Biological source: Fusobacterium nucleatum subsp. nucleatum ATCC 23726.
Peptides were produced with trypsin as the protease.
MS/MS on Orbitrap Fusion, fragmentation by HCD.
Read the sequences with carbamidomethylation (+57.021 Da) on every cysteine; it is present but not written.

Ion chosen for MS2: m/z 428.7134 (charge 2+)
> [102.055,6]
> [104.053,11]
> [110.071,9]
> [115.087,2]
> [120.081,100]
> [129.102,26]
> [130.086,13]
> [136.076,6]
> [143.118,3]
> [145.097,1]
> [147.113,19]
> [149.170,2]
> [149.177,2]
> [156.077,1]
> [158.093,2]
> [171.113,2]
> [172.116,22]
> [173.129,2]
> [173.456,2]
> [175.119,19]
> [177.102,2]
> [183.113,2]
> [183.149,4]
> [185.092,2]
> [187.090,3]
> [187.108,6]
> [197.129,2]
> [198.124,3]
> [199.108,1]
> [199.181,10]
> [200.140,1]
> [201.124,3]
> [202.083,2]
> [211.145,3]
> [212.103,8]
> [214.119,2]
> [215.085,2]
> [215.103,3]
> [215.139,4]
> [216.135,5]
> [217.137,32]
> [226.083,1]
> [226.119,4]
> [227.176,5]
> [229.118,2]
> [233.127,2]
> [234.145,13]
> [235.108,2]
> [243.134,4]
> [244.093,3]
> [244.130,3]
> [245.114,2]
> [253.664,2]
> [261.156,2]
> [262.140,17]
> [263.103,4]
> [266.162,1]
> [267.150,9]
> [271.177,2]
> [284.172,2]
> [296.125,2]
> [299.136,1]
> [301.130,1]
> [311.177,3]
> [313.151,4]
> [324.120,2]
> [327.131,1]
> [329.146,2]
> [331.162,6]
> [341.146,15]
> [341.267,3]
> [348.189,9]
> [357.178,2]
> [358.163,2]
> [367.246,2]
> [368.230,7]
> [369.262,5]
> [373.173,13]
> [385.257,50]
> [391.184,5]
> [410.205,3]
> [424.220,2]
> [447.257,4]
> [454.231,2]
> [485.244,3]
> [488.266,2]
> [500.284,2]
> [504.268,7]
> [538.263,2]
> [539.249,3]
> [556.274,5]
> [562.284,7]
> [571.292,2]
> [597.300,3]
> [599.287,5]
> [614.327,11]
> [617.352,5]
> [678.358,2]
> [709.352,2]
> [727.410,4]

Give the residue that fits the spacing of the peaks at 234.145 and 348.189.
The peaks are 114.044 apart, matching asparagine (N) with residue mass 114.043.

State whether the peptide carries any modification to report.
No reportable modification.

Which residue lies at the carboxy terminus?
Lysine, symbol K.

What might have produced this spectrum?
#1 FFDVNSK | 0.99

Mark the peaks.
147.113	y1 +K
234.145	y2 +S
348.189	y3 +N
447.257	y4 +V
562.284	y5 +D
709.352	y6 +F
129.102	y1-H2O
130.086	y1-NH3
216.135	y2-H2O
331.162	y3-NH3
267.150	a2
329.146	internal DVN
120.081	immonium F
Further peaks fit a co-eluting peptide: KSPNEILLEDK (3+, m/z 429.24): y2 262.140, y3 391.184, y4 504.268, b5 556.274, y5 617.352